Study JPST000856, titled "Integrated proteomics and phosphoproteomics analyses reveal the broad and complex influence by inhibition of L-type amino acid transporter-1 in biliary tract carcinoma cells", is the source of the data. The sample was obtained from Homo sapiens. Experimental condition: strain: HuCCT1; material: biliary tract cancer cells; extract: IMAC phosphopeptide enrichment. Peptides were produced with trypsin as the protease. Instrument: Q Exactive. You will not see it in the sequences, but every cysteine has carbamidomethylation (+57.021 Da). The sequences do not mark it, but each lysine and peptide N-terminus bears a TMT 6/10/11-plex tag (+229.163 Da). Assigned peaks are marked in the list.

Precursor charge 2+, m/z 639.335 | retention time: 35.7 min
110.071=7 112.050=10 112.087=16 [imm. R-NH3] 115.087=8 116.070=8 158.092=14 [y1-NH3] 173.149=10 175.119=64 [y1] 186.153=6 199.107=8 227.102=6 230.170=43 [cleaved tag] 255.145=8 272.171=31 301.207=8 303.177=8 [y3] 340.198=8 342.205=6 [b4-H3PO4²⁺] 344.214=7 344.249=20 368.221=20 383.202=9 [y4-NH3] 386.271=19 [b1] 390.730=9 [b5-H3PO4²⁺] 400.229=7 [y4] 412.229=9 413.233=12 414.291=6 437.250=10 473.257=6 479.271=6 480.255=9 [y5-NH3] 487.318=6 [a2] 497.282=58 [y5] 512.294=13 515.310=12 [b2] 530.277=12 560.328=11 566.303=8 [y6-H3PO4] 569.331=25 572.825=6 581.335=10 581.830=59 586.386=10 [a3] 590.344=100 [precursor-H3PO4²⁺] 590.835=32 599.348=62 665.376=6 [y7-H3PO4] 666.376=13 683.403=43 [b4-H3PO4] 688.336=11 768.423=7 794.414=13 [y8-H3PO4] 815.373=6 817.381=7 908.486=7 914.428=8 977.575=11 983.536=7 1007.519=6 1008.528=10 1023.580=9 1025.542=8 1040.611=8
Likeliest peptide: REVS(+79.97)PPGAR (confidence 99%)
PTMs: phosphorylation on S4 | Calculated mass: 1276.6492 Da | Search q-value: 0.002 | Source protein: Biorientation of chromosomes in cell division protein 1-like 1 (BOD1L1, Q8NFC6) | Protein positions: 3026-3034 | Measured neutral mass: 1276.655 Da